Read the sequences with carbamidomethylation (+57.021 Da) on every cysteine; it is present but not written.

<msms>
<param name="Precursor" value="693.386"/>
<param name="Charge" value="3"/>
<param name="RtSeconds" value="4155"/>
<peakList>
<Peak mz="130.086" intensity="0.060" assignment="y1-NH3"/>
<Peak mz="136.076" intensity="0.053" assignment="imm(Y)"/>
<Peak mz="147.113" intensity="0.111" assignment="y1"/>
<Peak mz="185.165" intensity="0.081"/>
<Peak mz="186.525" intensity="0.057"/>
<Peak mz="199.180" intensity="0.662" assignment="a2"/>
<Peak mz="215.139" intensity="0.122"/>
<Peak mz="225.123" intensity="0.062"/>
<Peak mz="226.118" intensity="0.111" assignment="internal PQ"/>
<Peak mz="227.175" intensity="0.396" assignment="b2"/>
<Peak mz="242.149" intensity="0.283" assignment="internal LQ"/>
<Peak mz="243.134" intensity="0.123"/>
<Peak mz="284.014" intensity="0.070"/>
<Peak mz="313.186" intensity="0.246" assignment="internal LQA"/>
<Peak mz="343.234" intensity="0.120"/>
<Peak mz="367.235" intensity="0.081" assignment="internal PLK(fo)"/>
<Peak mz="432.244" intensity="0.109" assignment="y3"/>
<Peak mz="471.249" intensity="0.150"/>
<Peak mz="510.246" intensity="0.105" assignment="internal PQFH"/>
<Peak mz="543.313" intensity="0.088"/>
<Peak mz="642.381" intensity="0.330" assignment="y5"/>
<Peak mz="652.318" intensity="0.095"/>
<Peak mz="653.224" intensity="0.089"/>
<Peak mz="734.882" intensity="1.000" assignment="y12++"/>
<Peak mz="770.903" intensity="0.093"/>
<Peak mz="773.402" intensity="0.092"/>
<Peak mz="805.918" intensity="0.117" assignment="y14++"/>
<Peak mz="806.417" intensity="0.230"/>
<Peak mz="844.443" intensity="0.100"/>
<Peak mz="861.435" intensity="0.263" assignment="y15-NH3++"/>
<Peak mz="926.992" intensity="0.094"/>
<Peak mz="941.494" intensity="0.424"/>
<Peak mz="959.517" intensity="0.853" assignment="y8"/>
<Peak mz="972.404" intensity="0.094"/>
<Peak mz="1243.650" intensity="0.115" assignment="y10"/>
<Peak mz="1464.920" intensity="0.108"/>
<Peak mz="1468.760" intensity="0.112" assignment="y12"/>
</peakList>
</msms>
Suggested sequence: LLLQAAPQFHPGYPLK(fo)EK
ID confidence: 40%
Precursor neutral mass: 2077.136 Da

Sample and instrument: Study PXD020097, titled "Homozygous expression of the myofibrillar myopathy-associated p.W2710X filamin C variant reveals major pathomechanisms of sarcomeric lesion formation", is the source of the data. Organism(s): Mus musculus. Conditions of this sample: material: soleus muscle fiber sarcoplasm, laser-microdissected; extract: tryptic digest. enzyme=trypsin. Mass spectrometer: Q Exactive.